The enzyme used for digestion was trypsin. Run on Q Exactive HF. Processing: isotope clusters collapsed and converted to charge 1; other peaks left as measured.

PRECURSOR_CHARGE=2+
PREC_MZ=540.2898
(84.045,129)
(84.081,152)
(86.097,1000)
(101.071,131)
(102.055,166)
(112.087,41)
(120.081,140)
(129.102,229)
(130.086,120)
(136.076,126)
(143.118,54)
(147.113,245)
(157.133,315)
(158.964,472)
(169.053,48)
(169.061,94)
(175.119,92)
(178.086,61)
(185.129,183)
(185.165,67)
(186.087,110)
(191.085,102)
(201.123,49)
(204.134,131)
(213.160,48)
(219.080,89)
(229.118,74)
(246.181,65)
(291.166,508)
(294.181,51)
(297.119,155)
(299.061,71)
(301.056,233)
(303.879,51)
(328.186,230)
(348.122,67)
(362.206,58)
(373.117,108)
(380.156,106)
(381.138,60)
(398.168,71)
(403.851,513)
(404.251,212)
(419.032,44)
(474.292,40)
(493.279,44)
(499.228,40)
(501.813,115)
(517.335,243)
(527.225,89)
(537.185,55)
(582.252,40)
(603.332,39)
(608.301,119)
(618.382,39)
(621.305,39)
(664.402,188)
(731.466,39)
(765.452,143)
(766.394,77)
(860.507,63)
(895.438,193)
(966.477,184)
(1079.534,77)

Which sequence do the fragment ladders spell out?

The 2+ precursor at m/z 540.2898 corresponds to a neutral mass of 1078.565 Da.

With water plus a proton (19.018) as the starting point, the y ladder from the C-terminus reads:
y1 147.113: +128.095 = K
y2 204.134: +57.021 = G
y3 291.166: +87.032 = S
y4 404.251: +113.085 = L/I
y5 517.335: +113.084 = L/I
y6 664.402: +147.067 = F
y7 765.452: +101.050 = T
From the last y ion to the intact peptide (MH+): 314.12 = a gap that could be Q + W

Reading, N- to C-terminus: <gap 314.12>TFLLSGK (unresolved stretches are given as masses). L is written for L/I.

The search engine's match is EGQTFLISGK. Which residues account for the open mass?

314.12 Da is EGQ, whose residues add up to 314.123.
The whole peptide comes to 1078.566 Da, against 1078.565 measured.

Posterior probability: 99%
Peak annotations: imm(E-H2O) 84.05, imm(K-NH3) 84.08, imm(L/I) 86.10, imm(Q) 101.07, a1 102.06, imm(F) 120.08, y1-H2O 129.10, y1-NH3 130.09, y1 147.11, b2-H2O 169.06, y2 204.13, y3 291.17, b3-H2O 297.12, internal TFL 362.21, b4-H2O 398.17, y4 404.25, y5 517.34, y6 664.40, y7 765.45